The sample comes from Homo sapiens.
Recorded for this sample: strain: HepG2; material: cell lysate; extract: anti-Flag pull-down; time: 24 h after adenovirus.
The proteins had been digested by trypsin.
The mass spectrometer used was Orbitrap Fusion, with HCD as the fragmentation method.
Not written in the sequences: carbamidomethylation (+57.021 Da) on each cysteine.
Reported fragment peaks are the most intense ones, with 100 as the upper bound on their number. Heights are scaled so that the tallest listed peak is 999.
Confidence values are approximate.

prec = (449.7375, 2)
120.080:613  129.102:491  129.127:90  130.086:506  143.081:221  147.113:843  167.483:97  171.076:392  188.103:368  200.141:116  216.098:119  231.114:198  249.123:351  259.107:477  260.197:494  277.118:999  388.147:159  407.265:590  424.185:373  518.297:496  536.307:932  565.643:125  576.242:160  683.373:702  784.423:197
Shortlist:
1. NTFEFLK (confidence 0.99)
Formula: C43H63N9O12; Precursor mass error: +0.9 ppm; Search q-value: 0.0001; Protein: Dual specificity protein kinase CLK3 (CLK3, P49761); Location: 242-248; Precursor neutral mass: 897.460 Da; Order taken from the database: none
Annotation: 120.080 is F immonium | 129.102 is y1-H2O | 130.086 is y1-NH3 | 147.113 is y1 | 188.103 is a2 | 216.098 is b2 | 231.114 is int(TF-H2O) | 249.123 is int(TF) | 259.107 is int(FE-H2O) | 260.197 is y2 | 277.118 is int(FE) | 407.265 is y3 | 424.185 is int(FEF) | 518.297 is y4-H2O | 536.307 is y4 | 683.373 is y5 | 784.423 is y6